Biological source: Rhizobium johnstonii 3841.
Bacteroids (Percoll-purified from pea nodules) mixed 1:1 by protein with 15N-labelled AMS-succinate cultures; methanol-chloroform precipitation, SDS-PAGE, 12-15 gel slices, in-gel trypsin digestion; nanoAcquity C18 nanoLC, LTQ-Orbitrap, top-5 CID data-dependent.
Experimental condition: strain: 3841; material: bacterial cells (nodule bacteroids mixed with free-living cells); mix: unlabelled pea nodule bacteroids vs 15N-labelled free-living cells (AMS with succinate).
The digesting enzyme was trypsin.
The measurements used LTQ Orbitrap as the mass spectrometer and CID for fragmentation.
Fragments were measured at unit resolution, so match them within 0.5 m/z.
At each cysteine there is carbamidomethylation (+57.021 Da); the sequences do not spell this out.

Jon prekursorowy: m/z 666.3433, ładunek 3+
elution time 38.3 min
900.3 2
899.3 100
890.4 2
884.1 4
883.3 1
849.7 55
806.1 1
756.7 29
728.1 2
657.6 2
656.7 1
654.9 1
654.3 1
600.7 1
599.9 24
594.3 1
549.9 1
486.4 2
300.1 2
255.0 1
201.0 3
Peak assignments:
- 728.1: y12^2
- 756.7: y13^2
- 849.7: y14^2
- 599.9: y15^3
- 201.0: b2
- 486.4: b4
- 899.3: y15^2 or b8
Potential peptides:
  TVVWGENIHETTNEIVR	90%
Molecular formula: C87H137N25O29 | Precursor mass error: +3.3 ppm | Matched intensity: 90% | Bonds covered: 4 of 16 | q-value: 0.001 | From protein: Transporter component protein (RL3686, Q1MD04) | Position in protein: 5-21 | Stretches of unproven order: T1-V2, E6-R17